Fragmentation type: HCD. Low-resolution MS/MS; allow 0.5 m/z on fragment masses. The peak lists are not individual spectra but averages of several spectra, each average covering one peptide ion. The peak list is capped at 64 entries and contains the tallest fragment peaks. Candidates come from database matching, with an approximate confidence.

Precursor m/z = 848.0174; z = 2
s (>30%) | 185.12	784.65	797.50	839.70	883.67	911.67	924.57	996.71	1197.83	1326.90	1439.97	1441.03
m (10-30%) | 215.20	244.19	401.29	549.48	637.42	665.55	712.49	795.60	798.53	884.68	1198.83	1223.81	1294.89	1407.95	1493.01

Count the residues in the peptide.
It has 15 residues.

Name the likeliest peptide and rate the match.
VRLENSLVQAIALLR
Conf.: very high
Not ruled out: none in contention

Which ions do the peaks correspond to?
401.29 y3 | 784.65 y7 | 795.60 b7-NH3 | 883.67 y8 | 884.68 y8 13C | 911.67 b8 | 996.71 y9 | 1197.83 y11 | 1198.83 y11 13C | 1223.81 b11 | 1294.89 b12 | 1326.90 y12 | 1407.95 b13 | 1439.97 y13 | 1441.03 y13 13C | 1493.01 a14